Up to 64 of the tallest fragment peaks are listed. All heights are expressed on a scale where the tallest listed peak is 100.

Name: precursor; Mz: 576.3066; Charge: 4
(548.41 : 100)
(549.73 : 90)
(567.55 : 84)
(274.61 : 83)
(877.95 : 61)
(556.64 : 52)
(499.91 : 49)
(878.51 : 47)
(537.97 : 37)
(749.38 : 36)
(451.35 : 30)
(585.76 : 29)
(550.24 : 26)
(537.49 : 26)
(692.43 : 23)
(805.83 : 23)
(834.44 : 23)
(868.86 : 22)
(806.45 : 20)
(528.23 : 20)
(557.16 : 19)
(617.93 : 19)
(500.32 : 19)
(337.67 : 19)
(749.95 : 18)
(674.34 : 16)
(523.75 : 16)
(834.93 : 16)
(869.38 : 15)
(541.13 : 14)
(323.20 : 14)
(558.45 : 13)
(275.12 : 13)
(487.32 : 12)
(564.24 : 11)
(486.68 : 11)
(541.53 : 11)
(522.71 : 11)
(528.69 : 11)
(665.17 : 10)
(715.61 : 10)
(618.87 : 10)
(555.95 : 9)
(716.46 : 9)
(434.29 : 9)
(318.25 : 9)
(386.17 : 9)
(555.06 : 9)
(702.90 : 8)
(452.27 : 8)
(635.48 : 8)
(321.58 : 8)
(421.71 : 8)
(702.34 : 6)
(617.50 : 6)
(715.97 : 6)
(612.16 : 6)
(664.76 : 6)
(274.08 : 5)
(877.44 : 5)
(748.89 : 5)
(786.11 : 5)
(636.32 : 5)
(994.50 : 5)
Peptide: (tmtpro)-EAHEAAGHEFNLGSPK(tmtpro)
Probability correct: 0.99
Intensity explained: 39%
Bonds covered: 8 of 15
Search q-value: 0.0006
From protein: DNA polymerase I (polA, A0A291Q672)
Measured neutral mass: 2301.197 Da
Peak annotations: 318.25 y3++, 386.17 b4++, 421.71 b5++, 434.29 b1, 451.35 y1, 452.27 y1 13C, 487.32 b2-H2O, 499.91 b11+++, 537.97 b12+++, 548.41 y2, 556.64 b13+++, 617.50 y3-H2O, 635.48 y3, 674.34 y4-H2O, 692.43 y4 or b10++, 749.38 b11++, 805.83 b12++ or y5, 834.44 b13++, 877.95 b14++

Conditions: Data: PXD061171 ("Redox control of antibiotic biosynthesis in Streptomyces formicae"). The sample was obtained from Streptomyces formicae. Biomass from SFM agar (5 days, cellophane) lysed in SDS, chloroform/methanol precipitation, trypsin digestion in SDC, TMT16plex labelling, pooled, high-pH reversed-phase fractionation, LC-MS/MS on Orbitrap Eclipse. Conditions of this sample: material: whole-cell biomass; medium: SFM agar; time: 5 days growth. The proteins were cleaved with trypsin. Instrument: Orbitrap Eclipse; fragmentation: CID. MS2 resolution: low (0.5 m/z tolerance).